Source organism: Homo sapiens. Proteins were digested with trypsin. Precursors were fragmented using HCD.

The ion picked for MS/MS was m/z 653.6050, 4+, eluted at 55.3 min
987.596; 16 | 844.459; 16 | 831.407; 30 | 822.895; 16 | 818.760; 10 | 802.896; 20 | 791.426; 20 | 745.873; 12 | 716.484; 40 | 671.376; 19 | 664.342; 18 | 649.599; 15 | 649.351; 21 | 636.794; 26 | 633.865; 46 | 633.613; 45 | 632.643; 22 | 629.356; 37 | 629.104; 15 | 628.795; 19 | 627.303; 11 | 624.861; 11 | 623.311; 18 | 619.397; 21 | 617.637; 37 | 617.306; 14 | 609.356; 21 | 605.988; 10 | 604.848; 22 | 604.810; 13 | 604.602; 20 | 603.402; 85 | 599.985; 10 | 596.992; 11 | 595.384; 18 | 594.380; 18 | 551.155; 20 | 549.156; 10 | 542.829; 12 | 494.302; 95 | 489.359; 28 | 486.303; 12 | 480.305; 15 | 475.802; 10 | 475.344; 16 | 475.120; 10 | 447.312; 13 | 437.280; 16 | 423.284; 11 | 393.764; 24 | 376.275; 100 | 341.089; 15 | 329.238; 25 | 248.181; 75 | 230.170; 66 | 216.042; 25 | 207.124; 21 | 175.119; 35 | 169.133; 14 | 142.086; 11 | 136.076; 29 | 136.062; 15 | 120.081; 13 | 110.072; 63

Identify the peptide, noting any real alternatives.
[+229.1629]-K[+229.1629]AQSNPY[+79.9663]YNGPHLNLK[+229.1629] (90%) or [+229.1629]-K[+229.1629]AQSNPYY[+79.9663]NGPHLNLK[+229.1629] (10%)

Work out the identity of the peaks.
y1 at 376.275; b5 2+ at 494.302; y3 at 603.402; whole tag at 230.170; imm H at 110.072; y4 at 716.484; precursor-H3PO4 4+ 13C at 629.356; b10 2+ at 831.407; imm Y at 136.076; y2 at 489.359; imm Y(ph) at 216.042; b3 2+ at 393.764; b12 3+ at 632.643; precursor-NH3 4+ at 649.351; b9 2+ at 802.896; b7 2+ at 664.342; b4 2+ at 437.280; b10-NH3 2+ at 822.895; b5 at 987.596; PY[+79.9663] internal at 341.089; precursor-H3PO4 4+ at 629.104; precursor-NH3 4+ 13C at 649.599; b6 2+ at 542.829; b8 2+ at 745.873; y6 2+ at 475.802